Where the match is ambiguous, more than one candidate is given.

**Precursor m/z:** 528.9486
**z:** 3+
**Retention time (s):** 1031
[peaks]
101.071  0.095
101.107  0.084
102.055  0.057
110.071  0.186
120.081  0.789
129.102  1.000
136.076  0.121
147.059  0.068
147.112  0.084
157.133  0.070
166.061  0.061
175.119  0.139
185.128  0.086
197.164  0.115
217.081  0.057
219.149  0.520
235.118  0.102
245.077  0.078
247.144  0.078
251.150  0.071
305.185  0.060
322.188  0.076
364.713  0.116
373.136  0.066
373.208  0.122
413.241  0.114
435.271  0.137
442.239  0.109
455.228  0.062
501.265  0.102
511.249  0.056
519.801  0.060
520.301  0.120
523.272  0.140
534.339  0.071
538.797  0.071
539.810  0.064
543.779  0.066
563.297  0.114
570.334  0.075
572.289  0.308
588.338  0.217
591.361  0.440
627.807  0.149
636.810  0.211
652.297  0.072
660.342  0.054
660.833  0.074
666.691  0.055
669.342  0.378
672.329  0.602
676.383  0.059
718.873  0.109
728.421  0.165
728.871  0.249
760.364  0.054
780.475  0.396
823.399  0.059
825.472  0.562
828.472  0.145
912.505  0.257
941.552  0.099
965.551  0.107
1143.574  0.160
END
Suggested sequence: KLAEGC[Propionamide]SPHGVIFR [0.75]
Observed mass: 1583.824 Da
Interpreted peaks: 101.107 -> a1, 102.055 -> Imm-E, 110.071 -> Imm-H, 120.081 -> Imm-F, 157.133 -> int LA-CO, 175.119 -> y1, 185.128 -> int LA, 235.118 -> int PH, 322.188 -> y2, 364.713 -> y6^2, 413.241 -> y7^2, 435.271 -> y3, 523.272 -> p-NH3^3, 534.339 -> y4, 543.779 -> y9^2, 572.289 -> y10^2, 591.361 -> y5, 627.807 -> y11-H2O^2, 636.810 -> y11^2, 672.329 -> y12^2, 728.421 -> y6, 728.871 -> y13^2, 760.364 -> b7, 825.472 -> y7, 912.505 -> y8, 1143.574 -> y10

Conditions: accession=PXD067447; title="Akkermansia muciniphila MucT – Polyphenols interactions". Sample: Akkermansia muciniphila ATCC BAA-835. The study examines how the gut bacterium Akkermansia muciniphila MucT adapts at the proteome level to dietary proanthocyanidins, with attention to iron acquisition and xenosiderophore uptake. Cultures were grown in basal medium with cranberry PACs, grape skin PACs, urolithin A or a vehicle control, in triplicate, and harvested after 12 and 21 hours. Conditions of this sample: strain: MucT (ATCC BAA-835); material: cells; medium: basal medium; treatment: vehicle control; time: 21 h. Digestion: trypsin. Instrument used: Orbitrap Exploris 480. Fragmentation used: HCD.